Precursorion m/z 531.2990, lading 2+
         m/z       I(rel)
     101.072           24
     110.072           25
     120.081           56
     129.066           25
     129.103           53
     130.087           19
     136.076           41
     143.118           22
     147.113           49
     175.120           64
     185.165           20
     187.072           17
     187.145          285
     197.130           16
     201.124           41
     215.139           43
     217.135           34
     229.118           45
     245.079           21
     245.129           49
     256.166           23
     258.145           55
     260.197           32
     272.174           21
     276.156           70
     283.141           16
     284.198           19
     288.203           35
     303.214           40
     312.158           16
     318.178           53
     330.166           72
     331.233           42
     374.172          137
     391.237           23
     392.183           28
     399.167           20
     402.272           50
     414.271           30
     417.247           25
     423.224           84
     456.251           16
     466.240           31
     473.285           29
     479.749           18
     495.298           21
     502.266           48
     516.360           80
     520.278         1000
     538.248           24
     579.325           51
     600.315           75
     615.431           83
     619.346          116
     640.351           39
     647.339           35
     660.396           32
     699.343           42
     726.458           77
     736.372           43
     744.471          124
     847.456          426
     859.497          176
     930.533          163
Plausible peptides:
* TIDLVPFEK 0.99
Cleavages seen: 7 of 8
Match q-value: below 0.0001
Neutral mass: 1060.583 Da
Residues the ladder does not order: T1-I2
Peak identities: 147.113: y1; 276.156: y2; 423.224: y3; 520.278: y4; 619.346: y5; 847.456: y7; 215.139: b2; 330.166: b3; 129.103: y1-H2O; 130.087: y1-NH3; 258.145: y2-H2O; 502.266: y4-H2O; 197.130: b2-H2O; 312.158: b3-H2O; 187.145: a2; 201.124: int. ID-CO; 217.135: int. PF-CO; 229.118: int. ID; 245.129: int. PF; 374.172: int. PFE; 120.081: Imm-F

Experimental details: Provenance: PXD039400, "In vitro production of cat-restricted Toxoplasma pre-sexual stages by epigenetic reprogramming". Species in the dataset: Homo sapiens and Toxoplasma gondii RH. Experimental condition: strain: RH AP2XII-1 mAID / AP2XI-2 mAID; material: infected human foreskin fibroblast cells; genotype: AP2XII-1 and AP2XI-2 conditional double knockdown (auxin-inducible degron); treatment: indole-3-acetic acid (AP2 depletion); time: 48 h; medium: DMEM with 10% fetal bovine serum. Cleaved with trypsin. MS used: Q Exactive HF.